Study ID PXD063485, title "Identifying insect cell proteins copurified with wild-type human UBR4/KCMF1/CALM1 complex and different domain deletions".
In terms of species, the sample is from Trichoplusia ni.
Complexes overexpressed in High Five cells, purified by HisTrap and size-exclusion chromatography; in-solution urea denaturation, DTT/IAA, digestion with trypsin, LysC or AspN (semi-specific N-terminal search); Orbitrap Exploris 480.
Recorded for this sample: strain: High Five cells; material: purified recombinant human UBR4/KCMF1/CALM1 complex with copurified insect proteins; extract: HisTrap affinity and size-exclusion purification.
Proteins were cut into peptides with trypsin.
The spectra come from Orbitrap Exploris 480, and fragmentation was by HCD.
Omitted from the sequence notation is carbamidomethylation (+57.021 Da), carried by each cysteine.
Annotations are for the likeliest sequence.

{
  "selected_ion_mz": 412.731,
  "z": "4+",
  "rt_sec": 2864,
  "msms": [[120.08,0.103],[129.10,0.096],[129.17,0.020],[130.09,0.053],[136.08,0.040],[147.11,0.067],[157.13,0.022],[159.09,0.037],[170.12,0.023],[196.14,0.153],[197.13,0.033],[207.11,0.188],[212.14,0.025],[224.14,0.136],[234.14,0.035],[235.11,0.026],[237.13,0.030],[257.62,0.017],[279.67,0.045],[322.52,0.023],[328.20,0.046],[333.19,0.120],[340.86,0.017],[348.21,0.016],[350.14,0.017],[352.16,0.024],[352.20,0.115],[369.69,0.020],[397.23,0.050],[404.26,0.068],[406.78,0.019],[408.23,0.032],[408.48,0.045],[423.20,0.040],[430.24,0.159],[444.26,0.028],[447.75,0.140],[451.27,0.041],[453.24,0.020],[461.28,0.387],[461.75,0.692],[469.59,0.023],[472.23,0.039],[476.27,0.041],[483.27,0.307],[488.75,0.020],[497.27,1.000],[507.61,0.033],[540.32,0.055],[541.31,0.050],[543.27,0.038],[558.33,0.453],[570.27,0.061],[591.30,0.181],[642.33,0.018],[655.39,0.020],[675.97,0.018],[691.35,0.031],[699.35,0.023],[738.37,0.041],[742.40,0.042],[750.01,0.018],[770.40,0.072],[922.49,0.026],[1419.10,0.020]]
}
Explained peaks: 129.10 y1-H2O | 130.09 y1-NH3 | 147.11 y1 | 159.09 imm(W) | 224.14 b2-H2O | 279.67 y5++ | 328.20 y6++ | 352.20 b3-H2O | 397.23 b6-H2O++ | 404.26 y3 | 408.23 prec-H2O++++ | 408.48 prec-H2O++++ isotope | 444.26 y4-NH3 | 451.27 b4-H2O | 453.24 b7-NH3++ | 461.28 y4 | 461.75 b7++ | 469.59 y12+++ | 488.75 b8-NH3++ | 497.27 b8++ | 540.32 y5-H2O | 541.31 y5-NH3 | 558.33 y5 | 655.39 y6 | 742.40 b13-H2O++ | 922.49 b7
Ranked matches:
1. QLQVWRE(-18.01)APPGTRK (30%)